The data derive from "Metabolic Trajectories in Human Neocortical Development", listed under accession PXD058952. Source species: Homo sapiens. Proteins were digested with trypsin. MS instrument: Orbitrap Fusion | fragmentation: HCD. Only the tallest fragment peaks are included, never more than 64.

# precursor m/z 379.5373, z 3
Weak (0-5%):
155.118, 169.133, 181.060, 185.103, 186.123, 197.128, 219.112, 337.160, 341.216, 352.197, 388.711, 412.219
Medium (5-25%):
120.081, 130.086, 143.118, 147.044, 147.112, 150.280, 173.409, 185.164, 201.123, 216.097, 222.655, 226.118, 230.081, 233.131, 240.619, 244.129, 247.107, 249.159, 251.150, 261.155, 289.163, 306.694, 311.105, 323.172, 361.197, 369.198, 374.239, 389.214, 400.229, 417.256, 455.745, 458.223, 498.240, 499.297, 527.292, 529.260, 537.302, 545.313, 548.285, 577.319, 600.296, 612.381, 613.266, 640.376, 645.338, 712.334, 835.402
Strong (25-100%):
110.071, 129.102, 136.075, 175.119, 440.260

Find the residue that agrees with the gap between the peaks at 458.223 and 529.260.
Gap of 71.037 observed, consistent with residue mass 71.037 for alanine (A).

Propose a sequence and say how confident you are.
1. KDVDAAYLNK [99%]

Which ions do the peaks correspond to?
* 129.102 = y1-H2O
* 130.086 = y1-NH3
* 136.075 = imm. Y
* 147.112 = y1
* 226.118 = b2-H2O
* 244.129 = b2
* 261.155 = y2
* 374.239 = y3
* 458.223 = b4
* 529.260 = b5
* 537.302 = y4
* 600.296 = b6

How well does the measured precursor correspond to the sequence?
Referenced to the computed m/z of 379.5364, the error is +2.4 ppm.

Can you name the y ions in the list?
y1, y2, y3 and y4.

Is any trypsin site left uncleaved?
1 found, after K1.

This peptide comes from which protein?
Keratin, type II cytoskeletal 4 (KRT4, P19013), residues 246 to 255.